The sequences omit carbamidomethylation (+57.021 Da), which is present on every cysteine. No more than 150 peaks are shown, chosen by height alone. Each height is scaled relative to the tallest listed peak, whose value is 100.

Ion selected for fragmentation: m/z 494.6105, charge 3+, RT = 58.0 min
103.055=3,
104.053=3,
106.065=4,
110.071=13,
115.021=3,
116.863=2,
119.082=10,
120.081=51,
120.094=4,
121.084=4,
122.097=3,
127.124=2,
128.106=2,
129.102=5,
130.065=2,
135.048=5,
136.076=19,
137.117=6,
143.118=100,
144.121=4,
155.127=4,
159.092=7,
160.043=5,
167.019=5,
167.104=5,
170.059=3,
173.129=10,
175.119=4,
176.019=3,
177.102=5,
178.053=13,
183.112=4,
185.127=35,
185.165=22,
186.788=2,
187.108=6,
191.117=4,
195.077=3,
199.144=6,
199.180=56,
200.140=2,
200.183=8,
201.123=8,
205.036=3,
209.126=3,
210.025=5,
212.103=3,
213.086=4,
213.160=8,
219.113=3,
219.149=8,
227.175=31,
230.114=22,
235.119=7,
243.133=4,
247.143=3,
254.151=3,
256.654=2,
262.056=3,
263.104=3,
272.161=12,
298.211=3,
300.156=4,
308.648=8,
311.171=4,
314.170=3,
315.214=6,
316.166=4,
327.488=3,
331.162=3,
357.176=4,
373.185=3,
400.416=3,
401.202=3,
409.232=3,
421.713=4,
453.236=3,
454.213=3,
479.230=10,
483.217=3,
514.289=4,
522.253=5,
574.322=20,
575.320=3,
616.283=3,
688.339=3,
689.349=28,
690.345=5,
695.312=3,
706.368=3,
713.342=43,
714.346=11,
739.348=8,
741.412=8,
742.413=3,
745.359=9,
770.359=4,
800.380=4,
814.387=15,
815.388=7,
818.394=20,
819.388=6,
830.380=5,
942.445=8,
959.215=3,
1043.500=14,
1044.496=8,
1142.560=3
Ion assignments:
ion	m/z
y1	185.13
y2	316.17
y3	479.23
y4	616.28
y4^2+	308.65
y5	713.34
y5^2+	357.18
y6	814.39
y7	942.45
y8	1043.50
y8^2+	522.25
y9	1142.56
b2	227.18
a2	199.18
parent^2+	741.41
int. TQT	331.16
Imm-M	104.05
Imm-H	110.07
Imm-Y	136.08
a2 isotope	200.18
y5 isotope	714.35
y6 isotope	815.39
y8 isotope	1044.50
Matches: {"ILIVTQTPHYMR(+10)": 0.99}
Modified residues: a heavy SILAC label on R12
Monoisotopic mass: 1480.8100 Da
Mass error: -0.2 ppm
Share of listed intensity explained: 34%
Precursor neutral mass: 1480.810 Da
Order taken from the database: none

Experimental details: Species sampled: Homo sapiens. SILAC labelling (light naive, heavy SBP-eIF4A1); streptavidin pulldown from lysates; pulldowns pooled; LC-MS/MS on Q Exactive. Recorded for this sample: strain: HEK293; material: cells; extract: streptavidin pulldown; silac mix: light naive cells vs heavy SBP-tagged eIF4A1-expressing cells. Peptides were generated by digestion with trypsin. Analysis was carried out on Q Exactive.